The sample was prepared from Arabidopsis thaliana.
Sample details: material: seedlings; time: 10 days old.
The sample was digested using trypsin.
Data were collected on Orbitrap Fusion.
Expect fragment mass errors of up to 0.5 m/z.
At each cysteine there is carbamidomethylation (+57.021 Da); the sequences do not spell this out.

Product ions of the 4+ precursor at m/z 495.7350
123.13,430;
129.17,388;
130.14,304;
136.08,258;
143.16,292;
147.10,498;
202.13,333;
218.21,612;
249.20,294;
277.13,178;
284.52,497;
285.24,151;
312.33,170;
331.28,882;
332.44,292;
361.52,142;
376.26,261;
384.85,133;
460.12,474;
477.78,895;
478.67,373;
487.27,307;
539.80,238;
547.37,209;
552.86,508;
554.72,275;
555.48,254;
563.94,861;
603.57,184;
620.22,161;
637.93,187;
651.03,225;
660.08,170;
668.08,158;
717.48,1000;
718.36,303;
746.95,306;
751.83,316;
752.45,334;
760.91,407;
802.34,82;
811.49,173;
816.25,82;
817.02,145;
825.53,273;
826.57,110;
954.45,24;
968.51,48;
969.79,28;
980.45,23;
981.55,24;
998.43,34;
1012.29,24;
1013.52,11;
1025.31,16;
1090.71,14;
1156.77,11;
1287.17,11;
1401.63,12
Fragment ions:
- 147.10: y1
- 218.21: y2
- 331.28: y3
- 460.12: y4
- 547.37: y5
- 660.08: b14(2+)
- 717.48: b15(2+)
- 760.91: b16(2+)
- 825.53: b17(2+)
- 129.17: y1-18
- 651.03: b14-18(2+)
- 751.83: b16-18(2+)
Assignment: TISDGISGSGGDDRDSEIAK
Probability correct: 0.90
Also possible: none
Mods: none; Chemical formula: C78H130N24O36; Monoisotopic mass: 1978.9080 Da; Taxon: Arabidopsis thaliana; Stretches of unproven order: T1-R14